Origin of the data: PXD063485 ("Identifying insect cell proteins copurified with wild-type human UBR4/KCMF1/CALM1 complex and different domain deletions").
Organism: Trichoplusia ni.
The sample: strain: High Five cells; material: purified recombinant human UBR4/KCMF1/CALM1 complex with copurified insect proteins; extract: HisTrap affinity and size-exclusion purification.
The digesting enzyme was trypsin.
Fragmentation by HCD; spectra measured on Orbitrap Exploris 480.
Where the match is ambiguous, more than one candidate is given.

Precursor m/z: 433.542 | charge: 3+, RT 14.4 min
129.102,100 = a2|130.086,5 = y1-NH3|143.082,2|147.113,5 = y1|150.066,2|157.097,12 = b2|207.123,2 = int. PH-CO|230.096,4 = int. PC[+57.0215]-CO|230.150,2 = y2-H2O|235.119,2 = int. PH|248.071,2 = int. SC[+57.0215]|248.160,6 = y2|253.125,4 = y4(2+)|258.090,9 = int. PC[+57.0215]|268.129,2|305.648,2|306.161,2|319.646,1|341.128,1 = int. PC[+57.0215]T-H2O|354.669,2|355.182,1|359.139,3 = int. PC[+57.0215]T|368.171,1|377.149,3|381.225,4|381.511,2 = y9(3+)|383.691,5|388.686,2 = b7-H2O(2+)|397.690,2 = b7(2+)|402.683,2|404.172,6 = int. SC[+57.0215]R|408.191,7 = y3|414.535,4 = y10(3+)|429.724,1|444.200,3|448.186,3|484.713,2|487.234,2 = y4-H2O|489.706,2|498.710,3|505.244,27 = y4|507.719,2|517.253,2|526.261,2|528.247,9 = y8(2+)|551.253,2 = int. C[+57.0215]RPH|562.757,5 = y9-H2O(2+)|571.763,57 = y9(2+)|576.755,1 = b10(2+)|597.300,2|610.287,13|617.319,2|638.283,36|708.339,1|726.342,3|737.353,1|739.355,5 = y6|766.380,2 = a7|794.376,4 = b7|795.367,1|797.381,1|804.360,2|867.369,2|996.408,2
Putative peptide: GVSC[+57.0215]RPHPC[+57.0215]TK
How sure: 0.99
Competing matches: none
Modified residues: carbamidomethylation on C4 and carbamidomethylation on C9
Chemical formula: C52H87N19O16S2
Matched intensity: 72%
Bond coverage: 8 of 10
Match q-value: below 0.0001
Protein: Zinc finger MYM-type protein 3 isoform X1 (LOC113499467, A0A7E5W553)
Protein's organism: Trichoplusia ni
Order taken from the database: C4-R5, P6-H7